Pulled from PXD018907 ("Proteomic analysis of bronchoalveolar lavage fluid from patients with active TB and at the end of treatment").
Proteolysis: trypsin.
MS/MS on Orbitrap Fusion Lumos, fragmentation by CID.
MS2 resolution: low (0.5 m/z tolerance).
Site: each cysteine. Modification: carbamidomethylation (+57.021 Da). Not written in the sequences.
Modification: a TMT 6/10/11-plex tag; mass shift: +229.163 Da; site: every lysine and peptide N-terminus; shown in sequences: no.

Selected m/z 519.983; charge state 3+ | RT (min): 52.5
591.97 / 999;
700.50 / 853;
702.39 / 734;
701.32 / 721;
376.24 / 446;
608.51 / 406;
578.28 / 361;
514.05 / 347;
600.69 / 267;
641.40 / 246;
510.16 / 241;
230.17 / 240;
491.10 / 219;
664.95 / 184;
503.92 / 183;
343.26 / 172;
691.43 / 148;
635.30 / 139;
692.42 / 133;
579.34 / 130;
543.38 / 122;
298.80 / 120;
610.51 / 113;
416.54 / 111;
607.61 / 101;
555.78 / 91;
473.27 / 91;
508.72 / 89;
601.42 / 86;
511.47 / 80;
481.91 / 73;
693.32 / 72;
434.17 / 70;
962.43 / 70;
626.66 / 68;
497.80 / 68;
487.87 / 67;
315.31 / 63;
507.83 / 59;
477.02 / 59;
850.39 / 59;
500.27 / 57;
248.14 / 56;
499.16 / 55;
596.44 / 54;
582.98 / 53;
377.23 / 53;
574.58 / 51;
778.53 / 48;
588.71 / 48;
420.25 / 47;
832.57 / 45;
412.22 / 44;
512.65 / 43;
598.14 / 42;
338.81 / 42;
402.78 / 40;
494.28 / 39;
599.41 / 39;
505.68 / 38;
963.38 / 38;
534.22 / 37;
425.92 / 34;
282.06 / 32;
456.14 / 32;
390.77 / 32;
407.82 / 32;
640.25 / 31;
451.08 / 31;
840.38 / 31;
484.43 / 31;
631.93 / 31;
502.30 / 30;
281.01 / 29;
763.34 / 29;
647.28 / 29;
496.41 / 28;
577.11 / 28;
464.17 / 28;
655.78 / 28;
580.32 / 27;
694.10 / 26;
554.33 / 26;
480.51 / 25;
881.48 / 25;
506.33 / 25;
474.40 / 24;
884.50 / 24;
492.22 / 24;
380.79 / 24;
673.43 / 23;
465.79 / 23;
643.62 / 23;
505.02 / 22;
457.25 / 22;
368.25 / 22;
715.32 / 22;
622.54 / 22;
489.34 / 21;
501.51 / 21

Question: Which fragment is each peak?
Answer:
mz,ion
376.24,y1
578.28,y3
691.43,y4
608.51,y9^2
343.26,b1
596.44,b3
298.80,b3^2
591.97,b9^2
491.10,b7^2 or y2
514.05,p-H2O^3
377.23,y1 M+1

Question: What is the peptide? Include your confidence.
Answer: LPRPSSLSDK
Confidence: almost certain

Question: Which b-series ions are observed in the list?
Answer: b1, b3 and b9.

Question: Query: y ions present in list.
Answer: y1, y3, y4 and y9.

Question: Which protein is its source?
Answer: Fermitin family homolog 3 (FERMT3, Q86UX7), residues 213 to 222.

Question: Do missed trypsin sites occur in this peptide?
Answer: Count: 0.